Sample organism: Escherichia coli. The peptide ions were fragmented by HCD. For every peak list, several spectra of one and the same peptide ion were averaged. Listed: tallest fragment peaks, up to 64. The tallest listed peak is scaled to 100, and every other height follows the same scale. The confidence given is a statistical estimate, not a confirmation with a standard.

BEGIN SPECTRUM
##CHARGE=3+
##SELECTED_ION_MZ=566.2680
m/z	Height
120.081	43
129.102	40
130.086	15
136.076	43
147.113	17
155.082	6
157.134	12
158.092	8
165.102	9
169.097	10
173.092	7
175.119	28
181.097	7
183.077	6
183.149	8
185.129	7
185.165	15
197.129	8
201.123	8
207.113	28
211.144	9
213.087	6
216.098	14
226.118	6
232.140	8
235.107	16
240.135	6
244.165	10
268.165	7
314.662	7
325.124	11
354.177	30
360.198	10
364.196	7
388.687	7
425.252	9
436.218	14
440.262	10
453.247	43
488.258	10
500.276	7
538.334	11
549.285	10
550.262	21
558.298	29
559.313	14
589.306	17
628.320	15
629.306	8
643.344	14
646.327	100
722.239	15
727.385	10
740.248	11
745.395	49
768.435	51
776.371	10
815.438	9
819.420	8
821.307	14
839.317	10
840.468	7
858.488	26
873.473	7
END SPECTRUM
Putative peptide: FC[+57.0215]GTGC[+57.0215]GVLVGTQQGR (99%)
Molecular formula: C69H113N23O23S2; Bond coverage: 9 of 15; Species: Escherichia coli; Stretches of unproven order: F1-G7
Explained peaks:
imm F: 120.08
y1-NH3: 158.09
y1: 175.12
internal GTG: 216.10
y2: 232.14
y6-H2O²⁺: 314.66
y3: 360.20
y7-H2O²⁺: 364.20
y4: 488.26
y5: 589.31
y6-H2O: 628.32
y6-NH3: 629.31
y6: 646.33
b7-H2O: 722.24
y7-H2O: 727.39
b7: 740.25
y7: 745.40
b8-H2O: 821.31
b8: 839.32
y8-H2O: 840.47
y8: 858.49